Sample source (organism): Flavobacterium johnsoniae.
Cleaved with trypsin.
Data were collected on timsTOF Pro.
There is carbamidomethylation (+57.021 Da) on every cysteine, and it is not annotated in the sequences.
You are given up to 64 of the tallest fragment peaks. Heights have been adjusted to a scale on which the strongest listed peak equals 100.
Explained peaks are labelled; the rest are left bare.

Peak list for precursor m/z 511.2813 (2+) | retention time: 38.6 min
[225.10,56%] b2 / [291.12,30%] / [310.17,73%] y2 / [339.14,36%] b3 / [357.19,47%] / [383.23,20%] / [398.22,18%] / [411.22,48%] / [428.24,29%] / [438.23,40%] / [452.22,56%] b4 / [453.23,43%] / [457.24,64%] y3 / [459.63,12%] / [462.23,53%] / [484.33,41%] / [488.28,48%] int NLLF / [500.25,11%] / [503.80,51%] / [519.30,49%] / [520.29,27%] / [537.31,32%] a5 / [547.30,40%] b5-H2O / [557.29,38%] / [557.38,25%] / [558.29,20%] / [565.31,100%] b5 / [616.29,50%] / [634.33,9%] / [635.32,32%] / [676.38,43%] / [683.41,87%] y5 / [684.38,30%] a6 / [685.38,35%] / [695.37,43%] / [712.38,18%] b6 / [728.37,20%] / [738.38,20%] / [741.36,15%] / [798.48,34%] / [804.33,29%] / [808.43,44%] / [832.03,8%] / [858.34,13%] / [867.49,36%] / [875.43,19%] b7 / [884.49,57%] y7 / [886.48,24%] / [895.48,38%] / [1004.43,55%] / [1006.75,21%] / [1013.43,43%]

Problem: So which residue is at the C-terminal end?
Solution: Residue: lysine (K).

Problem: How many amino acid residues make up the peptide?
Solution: Length: 8 residues.

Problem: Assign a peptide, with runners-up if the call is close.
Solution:
#1 HSNLLFYK (confidence 90%)

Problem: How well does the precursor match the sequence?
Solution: The m/z should be 511.2769 in theory, so the error is +8.6 ppm.

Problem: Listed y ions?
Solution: y2, y3, y5 and y7.

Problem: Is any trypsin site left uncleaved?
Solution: It has none.

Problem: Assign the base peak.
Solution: m/z: 565.31 | Ion: b5 | Description: the first 5 residues (HSNLL), charge 1+